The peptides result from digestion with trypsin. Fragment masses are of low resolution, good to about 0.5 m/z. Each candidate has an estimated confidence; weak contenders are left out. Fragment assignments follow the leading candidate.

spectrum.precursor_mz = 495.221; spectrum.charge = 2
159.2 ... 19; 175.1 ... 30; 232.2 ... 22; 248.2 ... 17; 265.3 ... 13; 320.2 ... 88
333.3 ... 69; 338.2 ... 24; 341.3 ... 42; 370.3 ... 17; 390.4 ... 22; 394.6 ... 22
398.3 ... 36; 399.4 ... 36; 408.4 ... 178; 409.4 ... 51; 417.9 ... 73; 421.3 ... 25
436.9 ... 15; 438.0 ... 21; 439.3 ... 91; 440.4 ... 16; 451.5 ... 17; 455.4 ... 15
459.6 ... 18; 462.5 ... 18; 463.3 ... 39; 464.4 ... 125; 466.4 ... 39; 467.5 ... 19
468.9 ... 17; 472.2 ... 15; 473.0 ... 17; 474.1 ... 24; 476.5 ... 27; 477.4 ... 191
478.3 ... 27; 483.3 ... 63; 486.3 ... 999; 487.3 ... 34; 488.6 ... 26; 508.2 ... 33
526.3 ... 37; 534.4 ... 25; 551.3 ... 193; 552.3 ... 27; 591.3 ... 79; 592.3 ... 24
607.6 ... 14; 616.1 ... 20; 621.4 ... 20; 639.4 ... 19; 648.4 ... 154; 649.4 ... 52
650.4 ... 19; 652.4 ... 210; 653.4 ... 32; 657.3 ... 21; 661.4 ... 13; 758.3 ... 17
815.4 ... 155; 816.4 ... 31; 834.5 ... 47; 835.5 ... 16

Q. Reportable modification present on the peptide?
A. No.

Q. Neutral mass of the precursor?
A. A neutral mass of 988.427 Da follows from (m/z − 1.00728) × 2.

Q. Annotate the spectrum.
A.
486.3 prec-H2O^2+
652.4 y6
551.3 y5
408.4 y7^2+
815.4 y7 or b8
464.4 y4
439.3 b4
320.2 b3-H2O
333.3 y3
526.3 b5
508.2 b5-H2O
653.4 y6 isotope
552.3 y5 isotope
421.3 b4-H2O
534.4 y5-NH3
338.2 b3
232.2 y2
657.3 b6
440.4 b4 isotope

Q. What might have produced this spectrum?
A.
1. SSYTSMTGR - near certain

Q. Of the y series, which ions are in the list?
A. y2, y3, y4, y5, y6 and y7.

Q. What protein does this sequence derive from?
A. Uncharacterized protein (A0A8W8NJW7), residues 191 to 199; the same sequence is also encoded elsewhere (other genes: 3).

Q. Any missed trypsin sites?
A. There are none.